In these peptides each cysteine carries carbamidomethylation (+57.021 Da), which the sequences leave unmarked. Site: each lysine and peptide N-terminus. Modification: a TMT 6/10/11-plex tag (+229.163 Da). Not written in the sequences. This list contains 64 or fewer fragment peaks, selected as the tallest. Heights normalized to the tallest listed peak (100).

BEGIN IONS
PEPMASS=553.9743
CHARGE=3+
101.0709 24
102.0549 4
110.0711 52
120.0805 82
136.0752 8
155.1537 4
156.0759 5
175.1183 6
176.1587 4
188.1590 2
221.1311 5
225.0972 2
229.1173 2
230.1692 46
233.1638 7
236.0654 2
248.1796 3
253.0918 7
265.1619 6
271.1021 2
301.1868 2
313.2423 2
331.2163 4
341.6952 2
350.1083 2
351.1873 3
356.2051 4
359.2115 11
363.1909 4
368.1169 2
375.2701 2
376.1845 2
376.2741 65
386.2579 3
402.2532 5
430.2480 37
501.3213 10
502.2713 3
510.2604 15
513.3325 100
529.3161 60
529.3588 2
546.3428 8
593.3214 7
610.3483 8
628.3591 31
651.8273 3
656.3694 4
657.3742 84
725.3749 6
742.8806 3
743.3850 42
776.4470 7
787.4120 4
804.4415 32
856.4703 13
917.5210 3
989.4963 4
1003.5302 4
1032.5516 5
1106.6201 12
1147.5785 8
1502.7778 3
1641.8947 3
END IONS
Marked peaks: 376.2741 [y1] | 513.3325 [y2] | 628.3591 [y3] | 743.3850 [y4] | 856.4703 [y5] | 1003.5302 [y6] | 502.2713 [y6++] | 359.2115 [b1] | 430.2480 [b2] | 529.3161 [b3] | 657.3742 [b4] | 804.4415 [b5] | 917.5210 [b6] | 1032.5516 [b7] | 1147.5785 [b8] | 610.3483 [y3-H2O] | 725.3749 [y4-H2O] | 363.1909 [y4-H2O++] | 787.4120 [b5-NH3] | 331.2163 [a1] | 402.2532 [a2] | 501.3213 [a3] | 776.4470 [a5] | 225.0972 [internal-DH-CO] | 229.1173 [internal-ID] | 253.0918 [internal-DH] | 368.1169 [internal-DDH] | 376.1845 [internal-FID] | 101.0709 [immonium Q] | 102.0549 [immonium E] | 110.0711 [immonium H] | 120.0805 [immonium F] | 230.1692 [cleaved tag]
Top candidate: EAVQFIDDHK (confidence 99%)
Calculated monoisotopic mass: 1658.9034 Da
Mass error: -1.4 ppm
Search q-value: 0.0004
Protein: Protein-serine/threonine phosphatase (NEMVEDRAFT_v1g86312, A7RLU3)
Residues: 207-216
Organism: Nematostella vectensis
Measured neutral mass: 1658.901 Da
Residues whose order the peaks leave open: none

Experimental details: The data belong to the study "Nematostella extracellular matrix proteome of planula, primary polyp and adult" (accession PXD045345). Taxonomy: Nematostella vectensis. The digesting enzyme was trypsin. Acquisition instrument: Q Exactive.